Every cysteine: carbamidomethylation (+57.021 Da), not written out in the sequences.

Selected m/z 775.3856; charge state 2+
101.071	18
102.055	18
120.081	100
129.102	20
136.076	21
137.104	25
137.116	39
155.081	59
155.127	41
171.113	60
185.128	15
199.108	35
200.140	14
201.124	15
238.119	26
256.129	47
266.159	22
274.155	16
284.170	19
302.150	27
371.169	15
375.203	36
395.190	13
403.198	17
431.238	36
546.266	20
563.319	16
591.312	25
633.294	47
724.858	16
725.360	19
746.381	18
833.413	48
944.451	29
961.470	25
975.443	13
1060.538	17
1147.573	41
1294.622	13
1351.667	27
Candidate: TPGFSVQSISDFEK[Label:13C(6)15N(2)]
Probability: 99%
Close rivals: none found
Mods: a heavy SILAC label on K14; Calculated mass: 1548.7551 Da; Error: +1.0 ppm; Explained intensity: 82%; Bonds covered: 13 of 13; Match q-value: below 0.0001; Protein match: Protein AATF (AATF, Q9NY61); Location: 146-159; Taxon: Homo sapiens; Precursor neutral mass: 1548.757 Da; Stretches of unproven order: none
Fragment assignments: 101.071 imm. Q, 102.055 imm. E, 120.081 imm. F, 137.116 y1-H2O, 155.081 int. PG, 155.127 y1, 171.113 a2, 199.108 b2, 201.124 int. SI, 238.119 b3-H2O, 256.129 b3, 266.159 y2-H2O, 284.170 y2, 302.150 int. PGF, 375.203 a4, 403.198 b4, 431.238 y3, 546.266 y4, 633.294 y5, 724.858 y13 2+, 725.360 y13 2+ isotope, 746.381 y6, 833.413 y7, 944.451 y8-NH3, 961.470 y8, 1060.538 y9, 1147.573 y10, 1351.667 y12

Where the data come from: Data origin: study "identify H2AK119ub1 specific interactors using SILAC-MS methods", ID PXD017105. The biological source of the sample is Homo sapiens. The study seeks nuclear proteins that bind specifically to nucleosomes carrying H2A lysine 119 monoubiquitination. Immobilised unmodified H2A or H2AK119ub1 mononucleosomes were incubated with SILAC light or heavy 293T nuclear extracts, and the pull-downs were combined and analysed in forward and label-swapped reverse experiments, each in duplicate. Conditions of this sample: strain: HEK293T; material: nuclear extract pull-down; extract: mononucleosome pull-down, in-gel digest; bait: H2AK119ub1 mononucleosome and unmodified H2A mononucleosome mixed. Digestion of the proteins employed trypsin. Precursors were fragmented using HCD; instrument: Q Exactive.